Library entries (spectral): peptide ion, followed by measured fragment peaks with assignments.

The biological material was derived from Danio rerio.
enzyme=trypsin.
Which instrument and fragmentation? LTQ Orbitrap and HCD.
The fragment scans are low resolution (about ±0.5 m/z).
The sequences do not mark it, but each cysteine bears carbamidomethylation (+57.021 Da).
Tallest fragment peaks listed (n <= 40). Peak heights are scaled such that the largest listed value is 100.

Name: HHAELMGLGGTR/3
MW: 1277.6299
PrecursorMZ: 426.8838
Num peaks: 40
129.95 10
136.14 12
143.11 36
157.99 38
171.09 16
174.95 35 y1
209.05 21
228.99 16
258.01 43
259.01 13
275.14 92 b2
294.69 16 b5 2+
316.26 14 b9 3+ or y3-NH3
328.18 39 b3-H2O
338.25 18
373.14 14 y4-NH3
390.19 100 y4
391.29 17 y4 M+1
448.16 10
451.16 18
452.17 15
475.20 30 b4
476.12 10 b4 M+1
482.25 8
503.24 20 y5
504.17 7 y5 M+1
516.25 10
560.28 96 y6
561.21 13 y6 M+1
588.26 25 b5
626.19 7
671.48 3
673.20 4
691.28 13 y7
698.36 4
715.79 4
719.36 3 b6
720.31 4
777.52 6
780.18 4
Certainty: 99%

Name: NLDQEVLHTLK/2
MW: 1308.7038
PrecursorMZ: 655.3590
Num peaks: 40
129.03 35 y1-H2O
130.01 13
146.98 13 y1
155.03 11
183.11 27
199.02 9
200.02 100 a2
201.09 21
211.05 21 b2-NH3
228.15 18 b2
239.09 20
244.04 13
323.17 7
334.37 8
339.03 7
343.26 7
361.19 11 y3
373.12 13
402.07 7
426.09 8
451.34 8
472.28 12
480.29 14 y4-H2O
498.20 33 y4
536.11 6
589.58 7
611.40 17 y5
666.28 7
683.26 8
701.32 11
710.43 11 y6
779.35 7
823.36 9
839.47 10 y7
936.75 9
949.64 7
967.71 9 y8
1065.67 6 y9-NH3
1082.70 16 y9
1083.76 8 y9 M+1
Certainty: 99%

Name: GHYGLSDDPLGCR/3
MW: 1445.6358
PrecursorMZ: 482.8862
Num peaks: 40
141.14 34
146.05 30
155.02 33
173.09 31
183.01 49
195.02 67 b2
200.08 26
218.16 24
239.20 20
269.91 20
282.08 21
289.57 25
301.84 37 y5 2+
320.12 32
334.04 38
348.50 28
356.97 36
392.10 100 y3
414.82 64
420.10 22
427.49 23
466.13 58
472.07 22 b9 2+
505.20 60 y4
528.28 27 b5 or b10 2+
534.07 18
584.16 20 y5-H2O
594.20 18
602.34 51 y5
603.57 21
610.65 14
643.47 16
658.36 18
665.35 33
721.51 15
796.58 13
845.38 21 b8
853.35 24
973.69 13
1035.56 13
Certainty: 99%